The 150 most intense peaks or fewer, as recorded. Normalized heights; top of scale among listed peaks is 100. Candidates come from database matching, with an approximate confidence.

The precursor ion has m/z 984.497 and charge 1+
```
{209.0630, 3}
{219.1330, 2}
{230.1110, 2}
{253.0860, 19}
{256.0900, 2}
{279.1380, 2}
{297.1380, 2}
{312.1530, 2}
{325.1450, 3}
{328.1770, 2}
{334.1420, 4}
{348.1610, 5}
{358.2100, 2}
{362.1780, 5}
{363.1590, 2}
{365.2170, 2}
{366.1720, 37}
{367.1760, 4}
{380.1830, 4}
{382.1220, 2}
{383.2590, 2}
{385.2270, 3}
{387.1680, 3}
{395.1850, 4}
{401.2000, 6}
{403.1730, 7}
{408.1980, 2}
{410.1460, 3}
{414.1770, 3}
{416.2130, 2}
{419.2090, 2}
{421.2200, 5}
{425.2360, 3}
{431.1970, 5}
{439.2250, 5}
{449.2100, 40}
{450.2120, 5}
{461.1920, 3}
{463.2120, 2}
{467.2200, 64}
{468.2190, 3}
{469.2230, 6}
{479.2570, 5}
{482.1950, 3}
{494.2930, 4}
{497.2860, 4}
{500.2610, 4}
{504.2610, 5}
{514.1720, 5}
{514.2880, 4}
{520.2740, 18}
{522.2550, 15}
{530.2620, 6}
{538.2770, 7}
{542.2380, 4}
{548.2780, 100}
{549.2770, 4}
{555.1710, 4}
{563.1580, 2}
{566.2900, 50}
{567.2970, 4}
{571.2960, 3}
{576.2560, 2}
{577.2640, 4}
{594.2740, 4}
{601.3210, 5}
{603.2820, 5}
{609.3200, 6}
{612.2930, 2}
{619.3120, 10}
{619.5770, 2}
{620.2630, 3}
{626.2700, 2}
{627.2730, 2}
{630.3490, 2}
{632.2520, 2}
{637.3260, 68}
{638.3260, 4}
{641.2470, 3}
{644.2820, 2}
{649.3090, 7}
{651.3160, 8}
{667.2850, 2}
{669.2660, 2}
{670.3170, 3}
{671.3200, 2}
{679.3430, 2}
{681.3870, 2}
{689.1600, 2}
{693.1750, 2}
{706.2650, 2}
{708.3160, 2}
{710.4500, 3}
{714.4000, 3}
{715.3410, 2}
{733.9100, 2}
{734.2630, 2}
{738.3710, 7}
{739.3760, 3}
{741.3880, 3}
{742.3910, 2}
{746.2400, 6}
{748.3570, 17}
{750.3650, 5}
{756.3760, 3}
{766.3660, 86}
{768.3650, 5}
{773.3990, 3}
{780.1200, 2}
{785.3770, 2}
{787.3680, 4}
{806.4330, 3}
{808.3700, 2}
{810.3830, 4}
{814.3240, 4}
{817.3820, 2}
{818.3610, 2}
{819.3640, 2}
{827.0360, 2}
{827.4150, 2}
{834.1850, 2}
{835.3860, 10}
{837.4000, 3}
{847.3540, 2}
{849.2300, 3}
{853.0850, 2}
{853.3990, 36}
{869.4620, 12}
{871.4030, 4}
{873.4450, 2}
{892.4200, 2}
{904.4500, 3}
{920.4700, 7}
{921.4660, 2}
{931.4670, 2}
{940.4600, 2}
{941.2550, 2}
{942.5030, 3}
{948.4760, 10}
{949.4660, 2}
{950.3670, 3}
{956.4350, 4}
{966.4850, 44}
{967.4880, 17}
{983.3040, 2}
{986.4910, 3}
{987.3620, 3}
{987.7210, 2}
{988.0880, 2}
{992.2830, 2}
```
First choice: DHLTVAESL
Match probability: 99%
Mods: none | Calculated monoisotopic mass: 983.4924 Da | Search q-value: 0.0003 | Taxon: Homo sapiens | Observed mass: 983.490 Da | Order not shown by the fragments: none
Interpreted peaks: 219.13 [y2] | 253.09 [b2] | 366.17 [b3] | 367.18 [b3 iso1] | 401.20 [y4-H2O] | 419.21 [y4] | 439.23 [a4] | 449.21 [b4-H2O] | 450.21 [b4-H2O iso1] | 467.22 [b4] | 468.22 [b4 iso1] | 500.26 [y5-H2O] | 548.28 [b5-H2O] | 549.28 [b5-H2O iso1] | 566.29 [b5] | 567.30 [b5 iso1] | 601.32 [y6-H2O] | 609.32 [a6] | 619.31 [y6] | 637.33 [b6] | 638.33 [b6 iso1] | 714.40 [y7-H2O] | 738.37 [a7] | 739.38 [a7 iso1] | 748.36 [b7-H2O] | 766.37 [b7] | 835.39 [b8-H2O] | 853.40 [b8] | 869.46 [y8] | 966.49 [precursor-H2O] | 967.49 [precursor-H2O iso1]

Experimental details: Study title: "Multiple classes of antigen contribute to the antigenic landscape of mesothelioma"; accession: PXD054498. The biological source of the sample is Homo sapiens. Recorded for this sample: material: pleural effusion cells; clinical group: epithelioid malignant pleural mesothelioma; extract: HLA class I peptides (W6/32 immunoprecipitation). A protease was not used on the sample before the peptides were measured. Data were collected on Bruker Daltonics timsTOF series.